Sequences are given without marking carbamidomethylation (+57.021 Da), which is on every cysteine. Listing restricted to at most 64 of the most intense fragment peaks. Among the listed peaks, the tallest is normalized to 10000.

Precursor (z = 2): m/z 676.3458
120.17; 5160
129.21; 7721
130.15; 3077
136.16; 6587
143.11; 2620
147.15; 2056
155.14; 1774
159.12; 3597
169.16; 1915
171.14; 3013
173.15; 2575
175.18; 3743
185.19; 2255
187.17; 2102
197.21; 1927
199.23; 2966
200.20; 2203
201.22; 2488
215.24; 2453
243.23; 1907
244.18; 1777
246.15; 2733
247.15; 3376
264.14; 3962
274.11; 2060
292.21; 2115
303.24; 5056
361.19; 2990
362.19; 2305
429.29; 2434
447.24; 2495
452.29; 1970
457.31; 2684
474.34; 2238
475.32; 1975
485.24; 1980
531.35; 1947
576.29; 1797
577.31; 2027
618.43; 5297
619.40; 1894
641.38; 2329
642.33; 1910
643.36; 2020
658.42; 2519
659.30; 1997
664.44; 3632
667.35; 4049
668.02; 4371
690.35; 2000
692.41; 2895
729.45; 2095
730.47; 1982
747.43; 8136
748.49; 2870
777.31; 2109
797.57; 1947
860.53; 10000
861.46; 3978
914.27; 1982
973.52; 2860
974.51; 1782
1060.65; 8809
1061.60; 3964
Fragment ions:
y1	175.18
y2	246.15
y3	303.24
y5	531.35
y6	618.43
y7	747.43
y8	860.53
y9	973.52
y10	1060.65
b2	292.21
y7-H2O	729.45
b2-H2O	274.11
b3-H2O	361.19
b4-H2O	474.34
a2	264.14
a5	577.31
prec-H2O^2	667.35
Y immonium	136.16
y6 isotope	619.40
y7 isotope	748.49
y8 isotope	861.46
y9 isotope	974.51
y10 isotope	1061.60
Best hit: QYSILESLDGAR
Conf.: almost certain, 99%
Other contenders: none found
Formula: C58H94N16O21
Calculated monoisotopic mass: 1350.6779 Da
Precursor error: -0.7 ppm
Explained intensity: 46%
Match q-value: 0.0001
Neutral mass: 1350.677 Da
Residues the ladder does not order: Q1-Y2, L8-D9

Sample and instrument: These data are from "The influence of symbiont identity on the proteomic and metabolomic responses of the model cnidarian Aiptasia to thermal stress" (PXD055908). The sample comes from Exaiptasia diaphana. Experimental condition: material: host tissue fraction (symbionts removed). The protease here was trypsin. Data were collected with HCD fragmentation on Orbitrap Fusion Lumos. Fragment masses are of low resolution, good to about 0.5 m/z.